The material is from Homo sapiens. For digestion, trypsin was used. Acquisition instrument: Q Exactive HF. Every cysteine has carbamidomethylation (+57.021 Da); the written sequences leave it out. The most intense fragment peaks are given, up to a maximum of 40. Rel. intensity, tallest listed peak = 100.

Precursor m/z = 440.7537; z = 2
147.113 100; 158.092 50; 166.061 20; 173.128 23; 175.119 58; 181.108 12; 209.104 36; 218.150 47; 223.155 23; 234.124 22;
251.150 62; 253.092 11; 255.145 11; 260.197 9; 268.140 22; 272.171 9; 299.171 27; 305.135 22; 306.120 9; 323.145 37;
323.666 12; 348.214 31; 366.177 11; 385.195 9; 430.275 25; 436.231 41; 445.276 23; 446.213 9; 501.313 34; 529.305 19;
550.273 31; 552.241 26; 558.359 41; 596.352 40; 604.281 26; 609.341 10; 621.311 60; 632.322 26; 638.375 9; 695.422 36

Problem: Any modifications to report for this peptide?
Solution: No reportable modification.

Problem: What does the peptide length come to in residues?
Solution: 8 residues.

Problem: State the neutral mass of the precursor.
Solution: Computed: 879.493 Da. Method: (m/z − 1.00728) × 2.

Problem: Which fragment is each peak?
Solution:
y1 147.113
y2 260.197
y4 445.276
y5 558.359
y6 695.422
y6²⁺ 348.214
b3 323.145
b4 436.231
b5 550.273
b6 621.311
b3-H2O 305.135
b3-NH3 306.120
b6-NH3 604.281
a2 158.092
int(AH-CO) 181.108
int(AH) 209.104
int(HL-CO) 223.155
int(HL) 251.150
int(LNA) 299.171

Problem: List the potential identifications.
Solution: NAHLNALK [99%]

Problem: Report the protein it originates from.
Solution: Condensin complex subunit 1 (NCAPD2, Q15021), residues 111 to 118.

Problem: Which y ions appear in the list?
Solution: y1, y2, y4, y5 and y6.

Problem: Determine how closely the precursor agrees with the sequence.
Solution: Expected m/z 440.7536; deviation +0.2 ppm.